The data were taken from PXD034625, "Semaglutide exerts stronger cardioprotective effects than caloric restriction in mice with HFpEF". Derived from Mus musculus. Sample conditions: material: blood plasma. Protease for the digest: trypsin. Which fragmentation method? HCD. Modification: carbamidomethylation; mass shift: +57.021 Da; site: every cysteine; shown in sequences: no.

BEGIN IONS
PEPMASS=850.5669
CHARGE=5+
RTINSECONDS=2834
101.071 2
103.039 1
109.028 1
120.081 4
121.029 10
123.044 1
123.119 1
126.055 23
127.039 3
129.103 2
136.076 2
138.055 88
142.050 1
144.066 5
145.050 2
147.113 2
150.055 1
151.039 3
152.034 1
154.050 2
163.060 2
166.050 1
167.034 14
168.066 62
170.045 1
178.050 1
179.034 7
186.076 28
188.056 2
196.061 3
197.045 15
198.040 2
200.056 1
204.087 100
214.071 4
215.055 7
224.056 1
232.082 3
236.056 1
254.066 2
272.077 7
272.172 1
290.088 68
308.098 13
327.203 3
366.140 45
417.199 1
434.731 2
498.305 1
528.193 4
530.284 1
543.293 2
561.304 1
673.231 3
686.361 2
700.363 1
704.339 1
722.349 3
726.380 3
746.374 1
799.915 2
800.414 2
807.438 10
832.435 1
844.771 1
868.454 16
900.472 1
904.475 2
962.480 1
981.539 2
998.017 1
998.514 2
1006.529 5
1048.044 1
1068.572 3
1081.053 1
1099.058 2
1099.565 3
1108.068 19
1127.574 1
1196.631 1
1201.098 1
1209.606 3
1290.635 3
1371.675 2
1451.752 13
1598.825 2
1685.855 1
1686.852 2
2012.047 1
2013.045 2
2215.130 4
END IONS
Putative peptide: VN(HexNAc4Hex5NeuGc2)LSFPSAQSLPASDTHLK
Assignment confidence: probable, 90%
Mods: an N-glycan of composition HexNAc4Hex5NeuGc2 on N2
Monoisotopic mass: 4247.7997 Da
Error: -0.4 ppm
Share of listed intensity explained: 75%
Bond coverage: 10 of 18
Protein match: Pregnancy zone protein (Pzp, Q61838)
Protein positions: 567-585
Measured neutral mass: 4247.798 Da
Order not fixed by the main ion series: V1-L3, P6-A8, P12-A13, S14-D15, T16-L18
Interpreted peaks:
* 101.07 = immonium Q
* 120.08 = immonium F
* 129.10 = y1-H2O
* 138.06 = oxonium HexNAc fragment
* 144.07 = oxonium HexNAc fragment
* 147.11 = y1
* 168.07 = oxonium HexNAc-2H2O
* 186.08 = oxonium HexNAc-H2O
* 204.09 = oxonium HexNAc
* 290.09 = oxonium NeuGc-H2O
* 308.10 = oxonium NeuGc
* 327.20 = b3
* 366.14 = oxonium HexHexNAc
* 434.73 = y8^2+
* 498.31 = y4
* 528.19 = oxonium Hex2HexNAc
* 543.29 = b5-H2O
* 561.30 = b5
* 700.36 = y6
* 726.38 = y14^2+
* 799.92 = y15^2+
* 800.41 = y15^2+ 13C
* 868.45 = y8
* 981.54 = y9
* 1006.53 = Y0^2+
* 1068.57 = y10
* 1108.07 = Y1^2+
* 1127.57 = b11-NH3
* 1196.63 = y11
* 1209.61 = Y2^2+
* 1290.64 = Y3^2+
* 1451.75 = y14
* 1598.83 = y15
* 1685.86 = y16
* 1686.85 = y16 13C
* 2012.05 = Y0
* 2013.05 = Y0 13C
* 2215.13 = Y1